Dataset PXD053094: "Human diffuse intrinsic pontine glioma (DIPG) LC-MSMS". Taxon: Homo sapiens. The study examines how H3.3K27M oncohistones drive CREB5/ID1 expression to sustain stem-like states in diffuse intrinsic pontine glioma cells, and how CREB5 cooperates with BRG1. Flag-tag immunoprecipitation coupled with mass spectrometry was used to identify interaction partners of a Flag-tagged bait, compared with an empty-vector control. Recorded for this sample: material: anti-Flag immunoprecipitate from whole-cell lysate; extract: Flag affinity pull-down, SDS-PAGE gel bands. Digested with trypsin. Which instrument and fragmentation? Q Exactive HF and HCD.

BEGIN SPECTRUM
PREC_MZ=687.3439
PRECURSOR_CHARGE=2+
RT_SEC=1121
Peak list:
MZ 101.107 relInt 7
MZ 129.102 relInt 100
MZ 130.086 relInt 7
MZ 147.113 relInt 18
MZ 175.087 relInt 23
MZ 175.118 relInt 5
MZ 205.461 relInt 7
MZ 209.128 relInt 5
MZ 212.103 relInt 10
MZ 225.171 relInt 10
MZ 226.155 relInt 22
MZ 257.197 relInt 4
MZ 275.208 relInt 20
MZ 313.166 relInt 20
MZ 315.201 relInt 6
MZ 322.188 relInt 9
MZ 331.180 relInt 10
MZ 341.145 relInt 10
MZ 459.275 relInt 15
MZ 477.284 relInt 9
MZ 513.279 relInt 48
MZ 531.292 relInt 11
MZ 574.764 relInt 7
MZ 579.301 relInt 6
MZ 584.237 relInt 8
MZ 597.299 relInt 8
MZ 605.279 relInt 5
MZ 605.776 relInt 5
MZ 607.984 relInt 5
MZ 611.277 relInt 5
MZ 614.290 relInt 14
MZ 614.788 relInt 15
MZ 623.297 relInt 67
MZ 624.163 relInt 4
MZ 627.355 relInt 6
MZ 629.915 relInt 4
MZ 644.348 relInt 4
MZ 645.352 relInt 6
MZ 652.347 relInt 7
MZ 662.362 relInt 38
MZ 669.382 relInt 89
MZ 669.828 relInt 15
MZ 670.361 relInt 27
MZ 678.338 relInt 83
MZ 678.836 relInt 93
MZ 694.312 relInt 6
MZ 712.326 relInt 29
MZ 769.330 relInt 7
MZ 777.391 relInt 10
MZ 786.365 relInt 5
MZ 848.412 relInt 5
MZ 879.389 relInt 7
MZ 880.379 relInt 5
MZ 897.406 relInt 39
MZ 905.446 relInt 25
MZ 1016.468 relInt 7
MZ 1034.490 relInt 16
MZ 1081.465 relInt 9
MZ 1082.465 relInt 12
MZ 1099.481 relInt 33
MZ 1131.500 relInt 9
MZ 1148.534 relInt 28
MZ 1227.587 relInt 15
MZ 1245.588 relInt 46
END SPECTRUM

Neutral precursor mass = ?
1372.673 Da [(m/z − 1.00728) × 2].

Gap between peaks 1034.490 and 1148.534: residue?
The distance between the peaks is 114.044, which fits the residue mass of asparagine (N), 114.043.

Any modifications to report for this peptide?
Yes. To be listed: oxidation on W10.

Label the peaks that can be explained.
147.11: y1; 275.21: y2; 477.28: y3; 662.36: y5; 777.39: y6; 905.45: y8; 1034.49: y9; 1148.53: y10; 1245.59: y11; 623.30: y11²⁺; 226.16: b2; 597.30: b6; 712.33: b7; 897.41: b9; 1099.48: b10; 1227.59: b11; 614.29: b11²⁺; 129.10: y1-H2O; 130.09: y1-NH3; 257.20: y2-H2O; 459.28: y3-H2O; 1131.50: y10-NH3; 614.79: y11-NH3²⁺; 209.13: b2-NH3; 322.19: b3-H2O; 694.31: b7-H2O; 879.39: b9-H2O; 880.38: b9-NH3; 1081.47: b10-H2O; 605.78: b11-NH3²⁺; 101.11: a1; 678.34: precursor-H2O²⁺; 678.84: precursor-NH3²⁺; 212.10: int PN; 341.15: int PNE

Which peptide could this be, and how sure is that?
1. KPNEGADGQW(+15.99)KK [0.90]

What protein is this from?
SERPINE1 mRNA-binding protein 1 (SERBP1, Q8NC51), residues 310 to 321.